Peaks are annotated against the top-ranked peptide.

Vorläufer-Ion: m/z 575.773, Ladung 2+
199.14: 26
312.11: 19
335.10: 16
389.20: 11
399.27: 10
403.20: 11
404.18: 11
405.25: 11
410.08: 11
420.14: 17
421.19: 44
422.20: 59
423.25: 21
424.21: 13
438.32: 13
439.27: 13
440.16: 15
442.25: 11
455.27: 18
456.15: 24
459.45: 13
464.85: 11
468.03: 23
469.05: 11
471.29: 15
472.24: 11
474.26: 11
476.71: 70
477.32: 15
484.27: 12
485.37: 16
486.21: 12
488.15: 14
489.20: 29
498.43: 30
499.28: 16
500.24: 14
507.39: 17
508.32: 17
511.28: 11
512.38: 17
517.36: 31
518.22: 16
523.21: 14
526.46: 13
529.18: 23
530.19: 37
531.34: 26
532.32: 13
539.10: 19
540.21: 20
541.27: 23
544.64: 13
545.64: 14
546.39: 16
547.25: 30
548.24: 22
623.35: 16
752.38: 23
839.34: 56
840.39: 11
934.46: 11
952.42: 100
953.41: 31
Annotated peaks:
* 508.32 = y5+
* 623.35 = y6+
* 752.38 = y7+
* 839.34 = y8+
* 420.14 = y8++
* 952.42 = y9+
* 476.71 = y9++
* 526.46 = y10++
* 199.14 = b2+
* 399.27 = b4+
* 517.36 = y10-H2O++
* 312.11 = y6++ or b3+
* 840.39 = y8+ isotope
* 953.41 = y9+ isotope
Best match: VVLSEDGC[+57.0215]GSK (0.99)
Modified residues: carbamidomethylation on C8
Cleavages seen: 6 of 10
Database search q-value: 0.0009
Protein match: Mitochondrial carrier protein (TCDM_00031, V5BT68)
Residues: 67-77
Species: Trypanosoma cruzi
Observed mass: 1149.531 Da

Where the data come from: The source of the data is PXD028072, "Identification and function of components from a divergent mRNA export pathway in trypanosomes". Sample: Trypanosoma cruzi Dm28c. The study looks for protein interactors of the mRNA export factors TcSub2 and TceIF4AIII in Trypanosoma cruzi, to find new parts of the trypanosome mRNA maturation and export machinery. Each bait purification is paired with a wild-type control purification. Recorded for this sample: strain: Dm28c; genotype: wild type. Digestion was done with trypsin. What were the spectra measured on? LTQ Orbitrap XL ETD. Expect fragment mass errors of up to 0.5 m/z.